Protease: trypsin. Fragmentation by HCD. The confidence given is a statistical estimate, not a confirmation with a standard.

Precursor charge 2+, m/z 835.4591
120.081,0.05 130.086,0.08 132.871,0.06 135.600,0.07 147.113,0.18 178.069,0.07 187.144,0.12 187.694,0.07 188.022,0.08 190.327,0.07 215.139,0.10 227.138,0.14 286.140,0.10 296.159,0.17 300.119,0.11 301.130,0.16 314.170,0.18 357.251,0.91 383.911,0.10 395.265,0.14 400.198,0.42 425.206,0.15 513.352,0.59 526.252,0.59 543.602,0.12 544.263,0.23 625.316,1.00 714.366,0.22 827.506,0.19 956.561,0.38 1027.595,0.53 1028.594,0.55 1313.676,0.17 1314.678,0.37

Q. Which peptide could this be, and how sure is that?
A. (ac)-ALSETVAEQSVRPLK
Confidence: confident

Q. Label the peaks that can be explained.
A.
ion	m/z
b6-H2O	625.316
y3	357.251
y4	513.352
b5-H2O	526.252
y9 isotope	1028.594
y9	1027.595
y8	956.561
b5	544.263
b7	714.366
y7	827.506
b3	314.170
y1	147.113
b3-H2O	296.159
b12	1313.676
b4-H2O	425.206
b2	227.138
y1-NH3	130.086

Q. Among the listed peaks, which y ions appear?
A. y1, y3, y4, y7, y8 and y9.

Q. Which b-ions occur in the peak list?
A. b2, b3, b5, b7 and b12.